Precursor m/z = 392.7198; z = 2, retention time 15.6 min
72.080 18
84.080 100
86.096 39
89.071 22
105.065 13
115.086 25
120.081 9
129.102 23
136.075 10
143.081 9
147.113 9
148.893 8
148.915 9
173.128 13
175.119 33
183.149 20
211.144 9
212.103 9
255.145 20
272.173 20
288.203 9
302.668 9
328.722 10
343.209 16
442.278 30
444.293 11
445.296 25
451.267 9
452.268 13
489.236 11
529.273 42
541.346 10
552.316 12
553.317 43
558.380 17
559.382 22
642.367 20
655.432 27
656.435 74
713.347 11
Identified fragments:
- y(1) +R, 175.119
- y(2) +P, 272.173
- y(3) +A, 343.209
- y(5) +GE, 529.273
- b(2) +AA, 143.081
- y(2)-NH3, 255.145
- a(2), 115.086
- L/I immonium, 86.096
Putative peptide: AALGEAPR (prob. 99%)
Precursor mass error: +1.5 ppm | Explained intensity: 24% | Backbone bonds with an ion: 5 of 7 | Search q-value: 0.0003 | Protein: Putative amino acid transporter AAT1 (AAT1, S8G5X3) | Residues: 422-429 | Organism: Toxoplasma gondii | Precursor neutral mass: 783.425 Da | Stretches of unproven order: G4-E5

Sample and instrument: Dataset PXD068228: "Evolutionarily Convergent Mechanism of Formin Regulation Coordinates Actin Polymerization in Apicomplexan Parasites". Source organism: Toxoplasma gondii ME49. Experimental condition: strain: ME49; extract: in-gel tryptic digest. The digesting enzyme was trypsin. The instrument used was Orbitrap Eclipse.